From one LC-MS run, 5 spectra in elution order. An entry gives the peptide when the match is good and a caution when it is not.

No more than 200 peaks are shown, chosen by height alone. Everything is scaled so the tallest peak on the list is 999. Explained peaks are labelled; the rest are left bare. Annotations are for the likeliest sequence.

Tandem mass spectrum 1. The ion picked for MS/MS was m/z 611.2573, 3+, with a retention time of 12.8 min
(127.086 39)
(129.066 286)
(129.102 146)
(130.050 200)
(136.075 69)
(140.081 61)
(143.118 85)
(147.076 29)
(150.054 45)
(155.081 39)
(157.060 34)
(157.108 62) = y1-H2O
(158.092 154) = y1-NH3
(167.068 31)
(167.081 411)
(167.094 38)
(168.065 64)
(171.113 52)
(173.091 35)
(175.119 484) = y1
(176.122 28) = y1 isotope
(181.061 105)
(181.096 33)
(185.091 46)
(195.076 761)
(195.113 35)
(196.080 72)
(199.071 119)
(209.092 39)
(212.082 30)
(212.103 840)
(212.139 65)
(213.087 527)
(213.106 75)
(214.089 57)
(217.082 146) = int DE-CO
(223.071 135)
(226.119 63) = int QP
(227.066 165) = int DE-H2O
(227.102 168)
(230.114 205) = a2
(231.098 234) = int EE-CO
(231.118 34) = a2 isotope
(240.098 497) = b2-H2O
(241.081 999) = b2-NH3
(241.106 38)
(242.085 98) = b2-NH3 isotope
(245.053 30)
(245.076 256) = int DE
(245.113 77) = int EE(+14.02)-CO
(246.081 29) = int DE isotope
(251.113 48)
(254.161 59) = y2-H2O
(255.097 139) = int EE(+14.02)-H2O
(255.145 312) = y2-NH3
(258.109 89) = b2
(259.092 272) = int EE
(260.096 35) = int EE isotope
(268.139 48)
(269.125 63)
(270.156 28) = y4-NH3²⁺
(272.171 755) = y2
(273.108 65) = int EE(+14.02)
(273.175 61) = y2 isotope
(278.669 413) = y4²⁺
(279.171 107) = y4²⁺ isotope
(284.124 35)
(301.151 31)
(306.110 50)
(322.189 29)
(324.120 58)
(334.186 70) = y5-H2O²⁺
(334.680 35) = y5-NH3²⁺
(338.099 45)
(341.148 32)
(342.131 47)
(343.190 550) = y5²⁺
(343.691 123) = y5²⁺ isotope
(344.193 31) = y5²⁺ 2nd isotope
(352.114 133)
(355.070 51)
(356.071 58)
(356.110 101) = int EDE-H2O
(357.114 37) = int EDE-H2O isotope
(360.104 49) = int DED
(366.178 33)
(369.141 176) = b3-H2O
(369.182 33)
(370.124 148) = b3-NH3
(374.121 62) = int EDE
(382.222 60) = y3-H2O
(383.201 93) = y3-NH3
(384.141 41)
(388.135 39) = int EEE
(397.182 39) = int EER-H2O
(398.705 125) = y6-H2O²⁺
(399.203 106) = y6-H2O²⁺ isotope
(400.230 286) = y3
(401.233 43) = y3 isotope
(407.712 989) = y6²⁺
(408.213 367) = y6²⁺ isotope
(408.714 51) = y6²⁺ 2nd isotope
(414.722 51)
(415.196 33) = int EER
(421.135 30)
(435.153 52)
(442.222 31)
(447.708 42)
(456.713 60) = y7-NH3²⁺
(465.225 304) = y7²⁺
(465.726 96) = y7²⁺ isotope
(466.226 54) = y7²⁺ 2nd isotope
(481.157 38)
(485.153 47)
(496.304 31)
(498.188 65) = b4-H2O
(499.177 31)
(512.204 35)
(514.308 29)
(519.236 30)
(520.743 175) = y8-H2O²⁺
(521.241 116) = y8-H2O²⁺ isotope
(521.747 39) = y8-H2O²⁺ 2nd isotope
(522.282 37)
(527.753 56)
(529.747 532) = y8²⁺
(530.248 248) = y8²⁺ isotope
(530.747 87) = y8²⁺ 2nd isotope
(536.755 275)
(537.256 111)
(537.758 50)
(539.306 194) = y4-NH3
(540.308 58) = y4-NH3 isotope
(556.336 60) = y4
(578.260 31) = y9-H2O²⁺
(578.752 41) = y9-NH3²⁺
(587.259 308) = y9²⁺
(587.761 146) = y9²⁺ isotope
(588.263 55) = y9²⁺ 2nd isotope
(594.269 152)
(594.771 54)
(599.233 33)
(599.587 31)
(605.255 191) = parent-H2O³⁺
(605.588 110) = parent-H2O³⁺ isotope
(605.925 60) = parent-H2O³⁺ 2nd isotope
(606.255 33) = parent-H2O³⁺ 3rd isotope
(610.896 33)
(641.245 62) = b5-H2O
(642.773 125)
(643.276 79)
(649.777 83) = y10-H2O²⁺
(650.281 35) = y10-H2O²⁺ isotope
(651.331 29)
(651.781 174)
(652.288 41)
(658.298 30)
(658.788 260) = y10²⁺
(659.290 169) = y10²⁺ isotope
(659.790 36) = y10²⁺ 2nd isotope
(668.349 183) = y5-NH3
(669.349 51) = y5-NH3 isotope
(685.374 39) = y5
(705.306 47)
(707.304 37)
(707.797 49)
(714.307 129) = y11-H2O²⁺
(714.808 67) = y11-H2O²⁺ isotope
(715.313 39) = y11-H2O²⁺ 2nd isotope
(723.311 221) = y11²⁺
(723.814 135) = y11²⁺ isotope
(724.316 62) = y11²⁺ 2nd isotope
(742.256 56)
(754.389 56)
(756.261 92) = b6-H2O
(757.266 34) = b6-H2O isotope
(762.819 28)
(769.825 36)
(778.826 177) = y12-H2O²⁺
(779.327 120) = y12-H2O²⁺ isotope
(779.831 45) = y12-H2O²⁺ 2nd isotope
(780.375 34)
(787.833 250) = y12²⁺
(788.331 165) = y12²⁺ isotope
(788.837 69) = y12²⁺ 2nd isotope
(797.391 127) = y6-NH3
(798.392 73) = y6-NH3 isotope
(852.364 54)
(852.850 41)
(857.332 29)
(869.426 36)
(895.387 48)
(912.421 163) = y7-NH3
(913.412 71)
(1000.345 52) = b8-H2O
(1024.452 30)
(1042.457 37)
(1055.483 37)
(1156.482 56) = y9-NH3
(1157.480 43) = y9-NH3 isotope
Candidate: QEEEE(+14.02)DEDEERQPR
Estimated confidence: possible
Not ruled out: QEEE(+14.02)EDEDEERQPR - unlikely; QEEEEDE(+14.02)DEERQPR - unlikely
Neutral mass: 1830.750 Da

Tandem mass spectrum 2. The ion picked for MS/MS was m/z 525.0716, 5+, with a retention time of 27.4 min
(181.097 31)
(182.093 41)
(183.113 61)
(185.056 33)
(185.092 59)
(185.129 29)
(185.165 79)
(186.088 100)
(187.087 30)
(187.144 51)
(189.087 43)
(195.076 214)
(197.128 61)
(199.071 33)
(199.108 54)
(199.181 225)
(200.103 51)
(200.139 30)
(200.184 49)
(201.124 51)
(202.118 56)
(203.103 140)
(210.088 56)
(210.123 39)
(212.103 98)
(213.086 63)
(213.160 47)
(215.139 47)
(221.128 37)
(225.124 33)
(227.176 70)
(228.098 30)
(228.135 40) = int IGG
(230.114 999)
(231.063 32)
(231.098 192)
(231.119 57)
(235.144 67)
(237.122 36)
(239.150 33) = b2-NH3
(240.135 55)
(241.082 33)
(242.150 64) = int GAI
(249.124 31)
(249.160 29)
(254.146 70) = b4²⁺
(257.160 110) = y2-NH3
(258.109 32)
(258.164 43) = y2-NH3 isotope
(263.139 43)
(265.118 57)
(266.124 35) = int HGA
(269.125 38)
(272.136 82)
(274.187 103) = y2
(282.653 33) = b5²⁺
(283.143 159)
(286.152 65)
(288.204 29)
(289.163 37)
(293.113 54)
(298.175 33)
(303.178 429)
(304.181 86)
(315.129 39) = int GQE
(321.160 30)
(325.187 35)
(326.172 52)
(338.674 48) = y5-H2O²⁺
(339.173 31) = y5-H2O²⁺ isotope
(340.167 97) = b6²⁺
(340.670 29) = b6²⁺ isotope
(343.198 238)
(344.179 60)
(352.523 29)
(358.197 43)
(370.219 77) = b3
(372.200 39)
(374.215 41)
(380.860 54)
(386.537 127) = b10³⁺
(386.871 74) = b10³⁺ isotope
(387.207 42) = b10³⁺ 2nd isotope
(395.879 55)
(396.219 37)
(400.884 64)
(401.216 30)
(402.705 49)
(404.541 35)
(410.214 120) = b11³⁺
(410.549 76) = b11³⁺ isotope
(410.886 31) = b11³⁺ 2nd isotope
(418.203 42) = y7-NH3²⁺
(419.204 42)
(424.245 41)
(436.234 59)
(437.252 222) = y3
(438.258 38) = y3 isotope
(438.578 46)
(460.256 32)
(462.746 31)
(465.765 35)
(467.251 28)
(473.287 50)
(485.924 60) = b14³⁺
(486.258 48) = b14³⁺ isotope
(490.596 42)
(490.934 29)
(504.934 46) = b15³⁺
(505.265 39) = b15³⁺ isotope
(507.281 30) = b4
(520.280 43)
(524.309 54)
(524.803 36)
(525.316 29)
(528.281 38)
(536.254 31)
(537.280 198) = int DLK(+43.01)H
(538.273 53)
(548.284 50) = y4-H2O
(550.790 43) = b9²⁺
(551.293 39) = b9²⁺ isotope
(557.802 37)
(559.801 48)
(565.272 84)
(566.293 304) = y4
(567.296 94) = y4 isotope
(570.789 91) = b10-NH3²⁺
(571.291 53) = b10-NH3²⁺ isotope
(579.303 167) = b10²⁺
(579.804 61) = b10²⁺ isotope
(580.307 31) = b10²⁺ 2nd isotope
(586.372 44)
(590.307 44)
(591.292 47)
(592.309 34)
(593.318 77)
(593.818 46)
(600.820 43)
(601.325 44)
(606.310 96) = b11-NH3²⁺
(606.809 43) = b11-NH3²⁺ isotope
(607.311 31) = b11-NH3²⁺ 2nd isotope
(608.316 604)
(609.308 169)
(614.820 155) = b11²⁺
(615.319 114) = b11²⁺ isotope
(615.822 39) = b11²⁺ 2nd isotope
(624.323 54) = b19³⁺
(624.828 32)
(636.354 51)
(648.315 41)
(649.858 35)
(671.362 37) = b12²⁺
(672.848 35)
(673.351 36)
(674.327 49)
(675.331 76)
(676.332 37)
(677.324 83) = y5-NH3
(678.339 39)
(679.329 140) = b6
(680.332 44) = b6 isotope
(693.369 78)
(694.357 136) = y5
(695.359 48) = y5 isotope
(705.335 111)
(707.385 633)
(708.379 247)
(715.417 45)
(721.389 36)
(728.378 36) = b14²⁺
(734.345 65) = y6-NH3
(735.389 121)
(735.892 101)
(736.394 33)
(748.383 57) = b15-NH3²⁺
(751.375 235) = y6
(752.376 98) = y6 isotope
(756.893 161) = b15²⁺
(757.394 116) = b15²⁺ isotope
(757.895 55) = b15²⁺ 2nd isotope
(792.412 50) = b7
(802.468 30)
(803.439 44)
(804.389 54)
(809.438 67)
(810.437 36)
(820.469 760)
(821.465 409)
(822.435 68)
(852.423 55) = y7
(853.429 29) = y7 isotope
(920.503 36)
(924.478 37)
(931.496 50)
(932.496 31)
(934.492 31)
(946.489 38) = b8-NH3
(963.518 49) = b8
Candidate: RVNHGDLK(+43.01)HGAIGGGIGSTGQEYVR
Estimated confidence: probable
Mods: carbamylation on K8
Backbone bonds with an ion: 18 of 24
Neutral mass: 2620.322 Da
Order not fixed by the main ion series: R1-N3, I16-S18, V24-R25

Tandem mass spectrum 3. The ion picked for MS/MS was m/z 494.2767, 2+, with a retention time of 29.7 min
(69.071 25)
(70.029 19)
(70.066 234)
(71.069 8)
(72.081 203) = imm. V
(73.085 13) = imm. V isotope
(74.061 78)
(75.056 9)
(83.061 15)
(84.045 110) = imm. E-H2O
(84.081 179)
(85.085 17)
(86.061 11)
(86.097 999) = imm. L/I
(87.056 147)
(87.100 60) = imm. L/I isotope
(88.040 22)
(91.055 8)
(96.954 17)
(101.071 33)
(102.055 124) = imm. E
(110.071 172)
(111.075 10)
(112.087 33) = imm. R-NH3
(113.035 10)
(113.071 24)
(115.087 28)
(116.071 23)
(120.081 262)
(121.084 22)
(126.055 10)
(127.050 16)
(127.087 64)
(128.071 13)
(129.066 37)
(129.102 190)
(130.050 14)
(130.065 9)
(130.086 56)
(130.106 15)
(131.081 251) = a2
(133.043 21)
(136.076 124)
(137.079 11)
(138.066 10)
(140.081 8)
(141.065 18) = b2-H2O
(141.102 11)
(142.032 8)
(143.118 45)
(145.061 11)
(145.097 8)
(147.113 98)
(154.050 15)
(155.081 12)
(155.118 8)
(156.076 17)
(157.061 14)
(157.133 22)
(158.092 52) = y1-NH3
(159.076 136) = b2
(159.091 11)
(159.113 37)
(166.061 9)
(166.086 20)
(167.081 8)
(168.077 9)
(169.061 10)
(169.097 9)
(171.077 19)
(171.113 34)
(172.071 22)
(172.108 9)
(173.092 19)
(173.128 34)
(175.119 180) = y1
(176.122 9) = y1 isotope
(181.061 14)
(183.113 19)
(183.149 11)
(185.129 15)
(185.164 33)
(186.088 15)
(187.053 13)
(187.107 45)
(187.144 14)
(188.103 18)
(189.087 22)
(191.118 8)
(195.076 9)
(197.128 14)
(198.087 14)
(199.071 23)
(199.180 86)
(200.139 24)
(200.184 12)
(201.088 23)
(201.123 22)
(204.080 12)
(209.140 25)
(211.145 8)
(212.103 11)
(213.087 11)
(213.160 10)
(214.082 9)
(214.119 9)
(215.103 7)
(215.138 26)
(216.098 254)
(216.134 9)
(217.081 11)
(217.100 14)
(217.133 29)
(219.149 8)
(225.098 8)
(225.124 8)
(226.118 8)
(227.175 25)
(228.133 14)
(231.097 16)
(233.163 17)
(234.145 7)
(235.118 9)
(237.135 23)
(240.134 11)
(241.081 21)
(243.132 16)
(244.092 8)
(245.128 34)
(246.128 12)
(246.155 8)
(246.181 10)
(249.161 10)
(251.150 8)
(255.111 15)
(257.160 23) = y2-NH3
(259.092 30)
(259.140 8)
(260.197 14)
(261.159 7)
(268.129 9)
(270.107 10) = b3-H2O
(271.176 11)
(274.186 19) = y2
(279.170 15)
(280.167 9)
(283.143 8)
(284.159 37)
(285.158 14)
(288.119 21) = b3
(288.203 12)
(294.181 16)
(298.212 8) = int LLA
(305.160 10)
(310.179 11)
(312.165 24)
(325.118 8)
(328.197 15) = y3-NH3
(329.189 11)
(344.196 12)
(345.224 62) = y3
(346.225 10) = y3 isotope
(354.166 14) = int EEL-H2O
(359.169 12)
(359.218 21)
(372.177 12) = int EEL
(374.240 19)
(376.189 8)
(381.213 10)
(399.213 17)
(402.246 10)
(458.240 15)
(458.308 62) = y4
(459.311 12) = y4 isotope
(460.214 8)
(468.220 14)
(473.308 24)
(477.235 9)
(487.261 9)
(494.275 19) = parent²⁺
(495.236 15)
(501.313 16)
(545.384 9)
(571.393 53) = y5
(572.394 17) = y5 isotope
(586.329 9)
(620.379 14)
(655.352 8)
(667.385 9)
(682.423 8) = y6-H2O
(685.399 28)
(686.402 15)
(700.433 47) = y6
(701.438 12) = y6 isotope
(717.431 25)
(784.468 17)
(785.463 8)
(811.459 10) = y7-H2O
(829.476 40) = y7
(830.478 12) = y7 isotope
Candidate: SAEELLAVR
Estimated confidence: confident
Mods: none
Backbone bonds with an ion: 7 of 8
Neutral mass: 986.539 Da
Order not fixed by the main ion series: S1-A2

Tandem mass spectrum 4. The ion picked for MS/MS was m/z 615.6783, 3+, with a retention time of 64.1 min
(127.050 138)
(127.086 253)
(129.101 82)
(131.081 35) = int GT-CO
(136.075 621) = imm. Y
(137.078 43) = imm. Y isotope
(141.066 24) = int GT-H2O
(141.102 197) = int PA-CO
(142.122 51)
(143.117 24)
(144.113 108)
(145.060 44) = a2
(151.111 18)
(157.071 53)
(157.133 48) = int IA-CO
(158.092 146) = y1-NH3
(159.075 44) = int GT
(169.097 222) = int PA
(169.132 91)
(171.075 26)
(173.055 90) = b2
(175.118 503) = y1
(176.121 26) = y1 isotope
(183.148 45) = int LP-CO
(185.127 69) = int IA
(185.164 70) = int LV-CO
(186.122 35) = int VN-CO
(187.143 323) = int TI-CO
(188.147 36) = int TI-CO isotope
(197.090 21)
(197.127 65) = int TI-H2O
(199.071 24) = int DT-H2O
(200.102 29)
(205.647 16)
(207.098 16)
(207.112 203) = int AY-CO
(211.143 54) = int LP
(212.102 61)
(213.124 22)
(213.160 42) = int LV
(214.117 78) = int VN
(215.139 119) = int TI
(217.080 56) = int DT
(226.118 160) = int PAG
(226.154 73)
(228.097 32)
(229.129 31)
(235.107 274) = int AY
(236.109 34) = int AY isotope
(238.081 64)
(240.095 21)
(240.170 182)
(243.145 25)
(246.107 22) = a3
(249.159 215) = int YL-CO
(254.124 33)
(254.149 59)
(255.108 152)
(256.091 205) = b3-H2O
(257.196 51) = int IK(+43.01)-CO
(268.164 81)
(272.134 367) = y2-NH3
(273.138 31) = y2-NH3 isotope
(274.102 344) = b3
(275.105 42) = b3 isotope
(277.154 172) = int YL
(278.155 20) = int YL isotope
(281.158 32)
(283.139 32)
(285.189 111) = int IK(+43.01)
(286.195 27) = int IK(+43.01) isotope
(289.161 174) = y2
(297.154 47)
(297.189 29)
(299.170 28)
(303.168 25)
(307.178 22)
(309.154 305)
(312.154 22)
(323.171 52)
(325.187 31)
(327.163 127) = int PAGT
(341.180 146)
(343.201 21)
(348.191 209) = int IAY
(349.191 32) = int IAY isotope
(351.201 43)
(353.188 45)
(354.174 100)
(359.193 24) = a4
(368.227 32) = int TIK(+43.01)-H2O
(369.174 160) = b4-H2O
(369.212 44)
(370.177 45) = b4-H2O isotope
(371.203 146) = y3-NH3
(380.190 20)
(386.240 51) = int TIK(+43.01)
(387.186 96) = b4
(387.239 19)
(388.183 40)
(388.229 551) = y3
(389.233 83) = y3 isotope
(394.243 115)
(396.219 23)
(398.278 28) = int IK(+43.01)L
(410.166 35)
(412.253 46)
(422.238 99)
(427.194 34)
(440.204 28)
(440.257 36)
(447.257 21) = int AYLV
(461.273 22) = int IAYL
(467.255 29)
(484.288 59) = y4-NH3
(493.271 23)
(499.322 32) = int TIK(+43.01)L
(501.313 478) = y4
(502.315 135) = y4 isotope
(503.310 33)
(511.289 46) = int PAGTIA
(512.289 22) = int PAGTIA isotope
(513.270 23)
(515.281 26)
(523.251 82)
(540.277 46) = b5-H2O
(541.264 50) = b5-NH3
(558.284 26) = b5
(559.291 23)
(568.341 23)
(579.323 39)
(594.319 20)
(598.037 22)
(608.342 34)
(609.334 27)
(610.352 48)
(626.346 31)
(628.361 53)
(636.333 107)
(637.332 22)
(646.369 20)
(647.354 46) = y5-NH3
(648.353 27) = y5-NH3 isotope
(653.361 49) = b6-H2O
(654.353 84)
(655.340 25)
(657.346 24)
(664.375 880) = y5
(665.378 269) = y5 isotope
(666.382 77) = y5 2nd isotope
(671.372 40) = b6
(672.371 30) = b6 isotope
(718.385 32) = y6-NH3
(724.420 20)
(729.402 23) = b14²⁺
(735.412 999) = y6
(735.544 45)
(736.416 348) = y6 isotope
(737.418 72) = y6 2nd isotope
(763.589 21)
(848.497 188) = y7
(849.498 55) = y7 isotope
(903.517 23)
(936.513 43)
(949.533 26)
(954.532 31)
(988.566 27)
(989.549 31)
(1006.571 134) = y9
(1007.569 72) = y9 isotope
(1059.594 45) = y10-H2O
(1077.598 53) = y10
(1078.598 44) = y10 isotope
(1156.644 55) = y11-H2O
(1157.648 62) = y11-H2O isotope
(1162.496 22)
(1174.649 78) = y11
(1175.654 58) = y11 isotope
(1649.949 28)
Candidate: GDTIK(+43.01)LPAGTIAYLVNR
Estimated confidence: probable
Mods: carbamylation on K5
Backbone bonds with an ion: 14 of 16
Neutral mass: 1844.013 Da
Order not fixed by the main ion series: G1-D2, G9-T10

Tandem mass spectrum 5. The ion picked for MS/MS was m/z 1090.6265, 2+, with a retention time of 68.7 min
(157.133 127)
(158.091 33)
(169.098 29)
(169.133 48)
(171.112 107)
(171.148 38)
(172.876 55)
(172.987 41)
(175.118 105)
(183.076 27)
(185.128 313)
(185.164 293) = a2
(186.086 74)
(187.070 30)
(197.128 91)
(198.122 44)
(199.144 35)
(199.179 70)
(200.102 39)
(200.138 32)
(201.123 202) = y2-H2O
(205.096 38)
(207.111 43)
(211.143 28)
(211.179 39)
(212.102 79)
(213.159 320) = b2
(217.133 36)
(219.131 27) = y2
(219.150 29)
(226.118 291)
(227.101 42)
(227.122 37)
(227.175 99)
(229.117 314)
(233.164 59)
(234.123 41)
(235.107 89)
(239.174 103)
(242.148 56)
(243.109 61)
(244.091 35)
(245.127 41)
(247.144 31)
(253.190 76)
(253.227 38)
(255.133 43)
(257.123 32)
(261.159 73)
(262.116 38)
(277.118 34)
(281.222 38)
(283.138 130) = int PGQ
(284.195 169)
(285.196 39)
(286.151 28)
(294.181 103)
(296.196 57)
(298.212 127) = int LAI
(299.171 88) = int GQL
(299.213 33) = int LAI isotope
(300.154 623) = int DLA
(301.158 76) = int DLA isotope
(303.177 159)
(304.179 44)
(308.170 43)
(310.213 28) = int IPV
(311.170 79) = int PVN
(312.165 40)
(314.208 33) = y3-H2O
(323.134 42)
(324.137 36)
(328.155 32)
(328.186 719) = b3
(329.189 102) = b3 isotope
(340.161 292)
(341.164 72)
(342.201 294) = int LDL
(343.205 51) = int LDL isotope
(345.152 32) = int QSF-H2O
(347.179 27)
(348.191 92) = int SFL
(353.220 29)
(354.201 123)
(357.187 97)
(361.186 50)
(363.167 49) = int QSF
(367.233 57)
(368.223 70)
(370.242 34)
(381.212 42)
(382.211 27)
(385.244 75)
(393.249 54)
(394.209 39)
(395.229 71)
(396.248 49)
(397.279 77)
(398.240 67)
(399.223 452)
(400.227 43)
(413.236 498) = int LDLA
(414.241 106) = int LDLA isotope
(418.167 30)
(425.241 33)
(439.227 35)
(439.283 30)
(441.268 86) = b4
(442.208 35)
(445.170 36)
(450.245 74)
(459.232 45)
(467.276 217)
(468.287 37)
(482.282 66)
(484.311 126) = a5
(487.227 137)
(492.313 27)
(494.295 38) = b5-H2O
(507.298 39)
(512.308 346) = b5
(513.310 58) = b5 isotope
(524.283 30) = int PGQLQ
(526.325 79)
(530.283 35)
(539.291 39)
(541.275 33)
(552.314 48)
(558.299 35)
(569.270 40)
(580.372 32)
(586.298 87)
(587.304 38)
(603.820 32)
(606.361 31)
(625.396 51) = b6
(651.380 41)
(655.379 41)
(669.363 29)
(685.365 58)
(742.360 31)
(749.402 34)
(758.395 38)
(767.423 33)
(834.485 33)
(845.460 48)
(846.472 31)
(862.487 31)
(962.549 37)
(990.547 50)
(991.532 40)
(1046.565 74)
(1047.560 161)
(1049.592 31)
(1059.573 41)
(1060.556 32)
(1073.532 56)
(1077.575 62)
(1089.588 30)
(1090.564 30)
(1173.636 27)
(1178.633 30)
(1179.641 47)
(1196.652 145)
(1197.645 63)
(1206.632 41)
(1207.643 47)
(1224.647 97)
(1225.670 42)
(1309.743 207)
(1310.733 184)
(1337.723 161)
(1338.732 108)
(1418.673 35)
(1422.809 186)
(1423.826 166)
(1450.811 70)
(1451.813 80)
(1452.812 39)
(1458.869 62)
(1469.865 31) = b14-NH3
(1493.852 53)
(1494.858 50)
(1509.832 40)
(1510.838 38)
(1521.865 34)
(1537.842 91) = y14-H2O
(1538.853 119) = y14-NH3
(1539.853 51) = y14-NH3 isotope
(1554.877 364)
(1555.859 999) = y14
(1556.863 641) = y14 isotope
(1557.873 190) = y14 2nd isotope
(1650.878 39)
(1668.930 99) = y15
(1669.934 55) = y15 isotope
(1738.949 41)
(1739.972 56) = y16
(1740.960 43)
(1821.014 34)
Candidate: VLDLAIPVNRPGQLQSFLLS
Estimated confidence: unlikely
Not ruled out: VLDLAIPVNRPGQIQSFLLS - unlikely; VLDLALPVNRPGQLQSFLLS - unlikely
Neutral mass: 2179.238 Da

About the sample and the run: Enzyme: trypsin. Ion dissociation was performed by HCD.